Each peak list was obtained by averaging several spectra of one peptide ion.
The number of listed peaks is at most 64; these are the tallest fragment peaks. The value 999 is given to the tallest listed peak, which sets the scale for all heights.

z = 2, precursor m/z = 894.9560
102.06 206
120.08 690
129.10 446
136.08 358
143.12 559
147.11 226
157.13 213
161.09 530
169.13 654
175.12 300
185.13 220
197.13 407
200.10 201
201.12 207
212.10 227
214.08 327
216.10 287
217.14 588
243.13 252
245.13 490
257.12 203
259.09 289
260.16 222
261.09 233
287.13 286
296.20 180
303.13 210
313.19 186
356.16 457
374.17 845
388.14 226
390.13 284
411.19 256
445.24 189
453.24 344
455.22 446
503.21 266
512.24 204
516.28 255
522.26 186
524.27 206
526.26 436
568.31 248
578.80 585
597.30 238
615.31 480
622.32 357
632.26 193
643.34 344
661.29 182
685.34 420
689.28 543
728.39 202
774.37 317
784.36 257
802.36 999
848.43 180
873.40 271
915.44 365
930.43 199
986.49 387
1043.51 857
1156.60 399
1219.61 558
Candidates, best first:
1) LMEEEGILAGISSGAAVAA - 99%
Modifications: none
Theoretical neutral mass: 1787.8975 Da
Species: Escherichia coli
Peak assignments: 161.09 y2 | 260.16 y3 | 245.13 b2 | 374.17 b3 | 503.21 b4 | 632.26 b5 | 689.28 b6 | 802.36 b7 | 915.44 b8 | 986.49 b9 | 1043.51 b10 | 1156.60 b11 | 313.19 y4-H2O | 615.31 y8-H2O | 728.39 y9-H2O | 356.16 b3-H2O | 784.36 b7-H2O | 217.14 a2 | 661.29 a6 | 774.37 a7 | 200.10 int GAA | 216.10 int SGA | 287.13 int SGAA | 303.13 int SSGA | 388.14 int EEE | 390.13 int MEE | 102.06 imm. E

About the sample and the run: Organism: Escherichia coli. Fragmentation used: HCD.